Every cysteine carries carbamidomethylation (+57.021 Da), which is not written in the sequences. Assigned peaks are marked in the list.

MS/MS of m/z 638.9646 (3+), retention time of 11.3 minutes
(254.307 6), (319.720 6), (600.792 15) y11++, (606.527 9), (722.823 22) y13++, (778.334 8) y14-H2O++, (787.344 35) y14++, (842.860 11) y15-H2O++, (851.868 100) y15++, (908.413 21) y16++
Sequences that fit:
1) VLEEEDAQDRTAPGNDR, 0.90
Molecular formula: C76H123N25O33
Mass error: +0.2 ppm
Share of listed intensity explained: 91%
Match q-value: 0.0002
Protein's organism: Myxococcus xanthus

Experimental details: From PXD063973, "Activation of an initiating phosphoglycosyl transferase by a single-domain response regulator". The sample was taken from Myxococcus xanthus DK 1622. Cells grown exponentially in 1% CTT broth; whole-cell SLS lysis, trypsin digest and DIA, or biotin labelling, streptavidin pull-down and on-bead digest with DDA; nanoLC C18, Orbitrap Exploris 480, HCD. Sample details: strain: DK1622 background; material: cells. Digestion was done with trypsin. Instrument and fragmentation method: Orbitrap Exploris 480, HCD.